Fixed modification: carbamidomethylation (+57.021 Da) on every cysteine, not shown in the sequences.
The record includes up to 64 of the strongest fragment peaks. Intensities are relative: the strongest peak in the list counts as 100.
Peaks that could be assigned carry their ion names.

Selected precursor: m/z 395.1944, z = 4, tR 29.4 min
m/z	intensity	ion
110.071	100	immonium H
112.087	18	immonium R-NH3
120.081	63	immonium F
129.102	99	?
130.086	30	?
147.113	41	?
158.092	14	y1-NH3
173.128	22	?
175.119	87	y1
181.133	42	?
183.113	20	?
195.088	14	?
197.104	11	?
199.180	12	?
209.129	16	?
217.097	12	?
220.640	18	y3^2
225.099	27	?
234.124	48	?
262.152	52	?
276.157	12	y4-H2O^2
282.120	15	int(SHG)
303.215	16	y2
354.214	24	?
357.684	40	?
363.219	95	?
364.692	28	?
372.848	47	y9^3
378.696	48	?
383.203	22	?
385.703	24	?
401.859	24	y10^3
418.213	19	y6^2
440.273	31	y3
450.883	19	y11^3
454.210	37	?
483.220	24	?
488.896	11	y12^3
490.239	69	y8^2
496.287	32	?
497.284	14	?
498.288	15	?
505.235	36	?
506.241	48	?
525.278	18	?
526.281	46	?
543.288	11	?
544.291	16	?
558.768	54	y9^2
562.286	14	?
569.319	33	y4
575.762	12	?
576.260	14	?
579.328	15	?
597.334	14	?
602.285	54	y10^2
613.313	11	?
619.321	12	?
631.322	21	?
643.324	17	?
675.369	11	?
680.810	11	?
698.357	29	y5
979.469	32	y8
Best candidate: LNFSHGSHEEHKR
Chance of being right: 0.99
PTMs: none | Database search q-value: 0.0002 | Precursor neutral mass: 1576.748 Da

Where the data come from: Cleaved with trypsin. The mass spectrometer used was Orbitrap Exploris 480, with HCD as the fragmentation method.